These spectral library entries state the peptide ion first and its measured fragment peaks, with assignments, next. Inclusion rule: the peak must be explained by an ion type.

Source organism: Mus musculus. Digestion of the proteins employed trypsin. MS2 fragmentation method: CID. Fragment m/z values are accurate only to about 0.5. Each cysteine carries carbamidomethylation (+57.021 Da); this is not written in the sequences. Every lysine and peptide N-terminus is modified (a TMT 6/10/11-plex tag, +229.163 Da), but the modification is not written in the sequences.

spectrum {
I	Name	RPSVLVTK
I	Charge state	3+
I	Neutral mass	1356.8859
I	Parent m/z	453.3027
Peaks
376.20 = 46 y(1)
377.20 = 16 y(1) 13C
391.72 = 51 b(5)(2+)
441.25 = 69 b(6)(2+)
477.34 = 100 y(2)
478.37 = 16 y(2) 13C
576.35 = 70 y(3)
}
Estimated confidence: secure

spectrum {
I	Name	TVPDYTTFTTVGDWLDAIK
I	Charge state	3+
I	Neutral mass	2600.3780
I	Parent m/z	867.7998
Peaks
376.25 = 33 y(1)
377.23 = 6 y(1) 13C
430.22 = 6 b(2)
489.26 = 11 y(2)
490.22 = 3 y(2) 13C
560.30 = 4 y(3)
658.19 = 3 y(4)-17
669.68 = 3 b(10)-18(2+)
675.16 = 10 y(4)
719.51 = 29 b(11)-18(2+)
728.24 = 4 b(11)(2+)
756.87 = 2 b(12)(2+)
788.32 = 8 y(5)
789.25 = 3 y(5) 13C
861.75 = 3 parent-18(3+)
907.82 = 11 b(14)(2+)
964.22 = 21 b(15)(2+)
1057.34 = 44 b(17)(2+)
1113.94 = 100 b(18)(2+)
1146.40 = 7 y(8)
1147.32 = 6 y(8) 13C
1455.44 = 5 b(11)
}
Estimated confidence: secure

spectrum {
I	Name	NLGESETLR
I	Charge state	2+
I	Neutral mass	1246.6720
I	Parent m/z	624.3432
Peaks
344.19 = 11 b(1)
367.76 = 15 y(6)(2+)
389.31 = 16 y(3)
429.27 = 6 a(2)
457.38 = 12 b(2)
514.38 = 5 b(3)
605.26 = 24 y(5)
615.58 = 100 parent-18(2+)
643.38 = 31 b(4)
730.41 = 11 b(5)
734.39 = 11 y(6)
791.39 = 16 y(7)
859.32 = 22 b(6)
904.36 = 9 y(8)
960.38 = 9 b(7)
1055.69 = 4 b(8)-18
1073.61 = 15 b(8)
}
Estimated confidence: secure

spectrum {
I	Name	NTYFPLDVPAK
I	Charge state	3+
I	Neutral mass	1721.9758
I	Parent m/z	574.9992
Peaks
272.83 = 59 y(3)(2+)
376.20 = 18 y(1)
377.20 = 5 y(1) 13C
447.22 = 14 y(2)
483.05 = 4 b(6)(2+)
540.58 = 30 b(7)(2+)
544.16 = 100 y(3)
558.33 = 12 y(8)(2+)
590.68 = 85 b(8)(2+)
}
Estimated confidence: secure

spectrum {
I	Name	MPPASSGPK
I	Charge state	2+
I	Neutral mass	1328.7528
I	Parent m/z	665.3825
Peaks
333.16 = 13 a(1)
361.13 = 39 b(1)
362.11 = 3 b(1) 13C
376.09 = 3 y(1)
458.14 = 3 b(2)
473.24 = 5 y(2)
485.26 = 100 y(8)(2+)
530.39 = 5 y(3)
617.20 = 4 y(4)
626.11 = 3 b(4)
656.39 = 20 parent-18(2+)
704.38 = 5 y(5)
857.12 = 2 b(7)
872.23 = 6 y(7)
969.37 = 80 y(8)
970.53 = 11 y(8) 13C
}
Estimated confidence: secure

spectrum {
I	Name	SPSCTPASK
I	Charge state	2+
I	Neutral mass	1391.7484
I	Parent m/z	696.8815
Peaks
289.21 = 11 a(1)
317.19 = 37 b(1)
376.21 = 12 y(1)
463.26 = 12 y(2)
501.23 = 4 b(3)
534.25 = 3 y(3)
538.72 = 18 y(8)(2+)
631.26 = 60 y(4)
632.13 = 6 y(4) 13C
661.25 = 14 b(4)
662.15 = 6 b(4) 13C
687.83 = 78 parent-18(2+)
732.38 = 18 y(5)
734.23 = 7 a(5)
762.20 = 30 b(5)
763.19 = 3 b(5) 13C
892.33 = 5 y(6)
930.21 = 7 b(7)
979.33 = 5 y(7)
1017.36 = 9 b(8)
1076.54 = 100 y(8)
}
Estimated confidence: secure